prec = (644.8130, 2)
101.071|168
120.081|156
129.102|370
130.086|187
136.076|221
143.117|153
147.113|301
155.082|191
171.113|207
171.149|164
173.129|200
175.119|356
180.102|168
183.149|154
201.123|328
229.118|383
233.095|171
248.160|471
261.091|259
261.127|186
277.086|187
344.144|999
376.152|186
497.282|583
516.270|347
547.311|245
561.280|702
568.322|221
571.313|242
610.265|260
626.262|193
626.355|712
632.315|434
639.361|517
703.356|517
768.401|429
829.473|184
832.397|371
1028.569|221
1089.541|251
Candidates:
#1 LDDLEAAPAAM(ox)R (confidence 99%)
Formula: C53H89N15O20S
Theoretical neutral mass: 1287.6129 Da
Mass error: -1.1 ppm
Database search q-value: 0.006
Protein's organism: Marchantia polymorpha
Order taken from the database: L1-D2, P8-M11
Fragment annotation: y_1 at 175.12, a_2 at 201.12, b_2 at 229.12, b_3 at 344.14, y_5-CH4SO at 497.28, y_5 at 561.28, y_6-CH4SO at 568.32, y_6 at 632.32, y_7-CH4SO at 639.36, y_7 at 703.36, y_8-CH4SO at 768.40, y_8 at 832.40

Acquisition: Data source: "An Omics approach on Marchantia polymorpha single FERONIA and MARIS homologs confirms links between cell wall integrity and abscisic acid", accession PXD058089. Source species: Marchantia polymorpha. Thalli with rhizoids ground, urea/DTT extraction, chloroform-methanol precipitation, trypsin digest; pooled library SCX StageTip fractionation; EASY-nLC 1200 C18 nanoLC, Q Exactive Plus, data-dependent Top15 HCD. Digestion of the proteins employed trypsin. Instrument used: Q Exactive Plus. Fragmentation used: HCD.